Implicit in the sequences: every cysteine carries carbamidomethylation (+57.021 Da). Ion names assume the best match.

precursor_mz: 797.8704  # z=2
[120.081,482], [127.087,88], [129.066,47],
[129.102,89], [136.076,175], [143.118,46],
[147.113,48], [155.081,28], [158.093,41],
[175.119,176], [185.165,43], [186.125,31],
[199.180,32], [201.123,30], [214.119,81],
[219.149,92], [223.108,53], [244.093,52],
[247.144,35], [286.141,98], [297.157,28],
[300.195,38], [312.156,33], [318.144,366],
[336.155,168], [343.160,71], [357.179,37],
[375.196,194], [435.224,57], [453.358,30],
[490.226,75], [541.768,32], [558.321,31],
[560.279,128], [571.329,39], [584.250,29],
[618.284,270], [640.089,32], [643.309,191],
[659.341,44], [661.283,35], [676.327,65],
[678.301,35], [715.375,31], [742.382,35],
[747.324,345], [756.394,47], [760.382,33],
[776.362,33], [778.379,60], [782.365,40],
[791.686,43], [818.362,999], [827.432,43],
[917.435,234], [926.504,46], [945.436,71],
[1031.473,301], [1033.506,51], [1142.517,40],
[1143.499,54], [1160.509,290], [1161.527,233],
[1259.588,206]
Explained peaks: Imm-F (120.081) | int GA (129.066) | y1-NH3 (158.093) | y1 (175.119) | int NV-CO (186.125) | int NV (214.119) | int FV-CO (219.149) | int EN (244.093) | int FV (247.144) | b3-H2O (318.144) | b3 (336.155) | int VEN (343.160) | int VAEG (357.179) | y3 (375.196) | b4 (435.224) | y4 (490.226) | y6 (618.284) | b6-NH3 (661.283) | b6 (678.301) | y7 (747.324) | y8 (818.362) | y9 (917.435) | y10 (1031.473) | y11-H2O (1142.517) | y11-NH3 (1143.499) | y11 (1160.509) | y12 (1259.588)
Sequence: TSFVENVAEGADAER (99%)
Molecular formula: C66H103N19O27 | Theoretical neutral mass: 1593.7271 Da | Share of listed intensity explained: 68% | Order not fixed by the main ion series: T1-F3, G10-A11, A13-E14

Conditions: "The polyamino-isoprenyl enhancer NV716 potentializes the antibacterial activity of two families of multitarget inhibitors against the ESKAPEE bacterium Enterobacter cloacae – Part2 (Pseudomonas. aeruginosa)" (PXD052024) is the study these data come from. The analysed material came from Pseudomonas aeruginosa BWHPSA046. The sample: strain: PAO1; material: total cell lysate; extract: streptavidin enrichment of desthiobiotin-clicked proteins. Enzymatic digestion was performed using trypsin. Mass spectrometer used: Q Exactive Plus. Fragments with a clear isotope pattern were recalculated as singly charged ions.